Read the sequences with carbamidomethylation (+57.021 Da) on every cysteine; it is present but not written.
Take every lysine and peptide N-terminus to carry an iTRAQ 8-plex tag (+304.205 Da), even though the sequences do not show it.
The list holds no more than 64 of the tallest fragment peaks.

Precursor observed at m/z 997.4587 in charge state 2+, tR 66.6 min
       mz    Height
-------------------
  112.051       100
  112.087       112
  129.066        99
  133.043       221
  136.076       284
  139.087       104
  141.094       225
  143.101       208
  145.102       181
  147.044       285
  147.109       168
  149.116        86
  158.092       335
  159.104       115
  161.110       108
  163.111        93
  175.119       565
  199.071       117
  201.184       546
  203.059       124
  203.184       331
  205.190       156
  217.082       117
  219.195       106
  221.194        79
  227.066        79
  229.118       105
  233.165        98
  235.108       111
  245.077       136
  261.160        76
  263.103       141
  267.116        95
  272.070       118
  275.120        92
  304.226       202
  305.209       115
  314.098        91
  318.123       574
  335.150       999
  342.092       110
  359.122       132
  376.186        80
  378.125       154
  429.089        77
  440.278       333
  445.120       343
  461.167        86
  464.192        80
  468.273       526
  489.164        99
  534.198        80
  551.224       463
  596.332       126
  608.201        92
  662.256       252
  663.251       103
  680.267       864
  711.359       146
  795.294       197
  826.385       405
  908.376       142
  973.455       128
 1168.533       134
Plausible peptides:
1) YQDDFLLDESECR (prob. 99%)
Modified residues: only the fixed ones
Error: -0.7 ppm
Bond coverage: 12 of 12
Residues whose order the peaks leave open: none
Peak labels: {"Imm-R-NH3": 112.087, "Imm-C(cam)": 133.043, "Imm-Y": 136.076, "y1-NH3": 158.092, "y1": 175.119, "int. ES-H2O": 199.071, "int. ES": 217.082, "int. DE-H2O": 227.066, "int. LD": 229.118, "int. FL-CO": 233.165, "int. DF-CO": 235.108, "int. DE": 245.077, "int. FL": 261.160, "int. DF": 263.103, "tag ion": 305.209, "y2-NH3": 318.123, "y2": 335.150, "int. QDD": 359.122, "int. DFL": 376.186, "int. DDF": 378.125, "a1": 440.278, "y3": 464.192, "b1": 468.273, "y4-NH3": 534.198, "y4": 551.224, "b2": 596.332, "y5-H2O": 662.256, "y5-H2O 13C": 663.251, "y5": 680.267, "b3": 711.359, "y6": 795.294, "b4": 826.385, "y7": 908.376, "b5": 973.455, "y9": 1168.533}

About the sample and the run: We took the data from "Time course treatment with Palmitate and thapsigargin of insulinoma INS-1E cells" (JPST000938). Material from Rattus rattus was analysed. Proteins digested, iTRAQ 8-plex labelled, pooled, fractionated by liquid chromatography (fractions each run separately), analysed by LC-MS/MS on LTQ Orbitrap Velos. The sample: material: INS-1E insulinoma cells; strain: INS-1E. The proteins were cleaved with trypsin. MS2 spectra: HCD, acquired on LTQ Orbitrap Velos.